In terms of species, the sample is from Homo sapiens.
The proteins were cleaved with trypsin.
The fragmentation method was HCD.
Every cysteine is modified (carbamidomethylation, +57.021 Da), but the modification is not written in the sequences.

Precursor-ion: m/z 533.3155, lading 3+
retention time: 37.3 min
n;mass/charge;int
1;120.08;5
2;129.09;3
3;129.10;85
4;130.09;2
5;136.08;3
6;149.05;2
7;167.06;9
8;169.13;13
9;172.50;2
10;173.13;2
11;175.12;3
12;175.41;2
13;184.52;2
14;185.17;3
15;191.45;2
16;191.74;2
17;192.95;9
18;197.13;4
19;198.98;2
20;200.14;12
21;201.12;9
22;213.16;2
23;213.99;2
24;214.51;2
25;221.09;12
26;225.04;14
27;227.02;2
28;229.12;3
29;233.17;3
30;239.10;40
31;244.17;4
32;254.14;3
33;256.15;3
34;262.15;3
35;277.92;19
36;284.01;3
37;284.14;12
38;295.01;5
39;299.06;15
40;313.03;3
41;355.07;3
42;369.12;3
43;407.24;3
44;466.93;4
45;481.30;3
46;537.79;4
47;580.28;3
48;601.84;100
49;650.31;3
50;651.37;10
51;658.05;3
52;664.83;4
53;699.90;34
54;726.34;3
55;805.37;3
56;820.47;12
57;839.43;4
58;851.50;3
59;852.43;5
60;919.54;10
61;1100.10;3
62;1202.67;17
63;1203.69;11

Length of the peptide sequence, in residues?
13 residues.

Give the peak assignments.
129.10 is y1-H2O, 130.09 is y1-NH3, 136.08 is immonium Y, 200.14 is b2, 244.17 is y2, 466.93 is y11 3+, 601.84 is y9 2+, 651.37 is y10 2+, 699.90 is y11 2+, 820.47 is y6, 919.54 is y7, 1202.67 is y9

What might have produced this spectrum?
AKPVPWVEKYRPK 99%